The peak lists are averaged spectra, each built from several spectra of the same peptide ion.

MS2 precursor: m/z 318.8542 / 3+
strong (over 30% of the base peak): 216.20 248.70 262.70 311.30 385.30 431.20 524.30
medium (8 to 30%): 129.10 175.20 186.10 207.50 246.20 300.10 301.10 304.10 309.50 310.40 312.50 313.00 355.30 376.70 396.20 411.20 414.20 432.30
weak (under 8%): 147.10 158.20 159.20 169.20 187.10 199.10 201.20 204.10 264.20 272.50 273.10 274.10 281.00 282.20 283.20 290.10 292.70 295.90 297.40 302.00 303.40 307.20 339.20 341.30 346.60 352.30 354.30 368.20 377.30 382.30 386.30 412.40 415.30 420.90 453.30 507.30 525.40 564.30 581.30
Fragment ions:
mz,ion
385.30,y8^2+
431.20,y4
262.70,b6^2+
216.20,y4^2+
524.30,b6
186.10,b2
246.20,y2
414.20,y4-NH3
301.10,y6^2+
175.20,y1
411.20,b5
313.00,precursor-H2O^3+
355.30,b8^2+
300.10,y3-NH3 or y9^3+
432.30,y4 iso1
283.20,b3
525.40,b6 iso1
412.40,b5 iso1
415.30,y4-NH3 iso1
Candidate: GKPAGLNAAR
P(correct): 0.99
Close rivals: none found
Monoisotopic mass: 953.5407 Da | Intensity explained: 57% | Cleavages seen: 7 of 9 | Stretches of unproven order: G1-K2, N7-A8

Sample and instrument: Taxonomy: Schizosaccharomyces pombe. The data were collected using CID fragmentation. Low-resolution MS/MS; allow 0.5 m/z on fragment masses.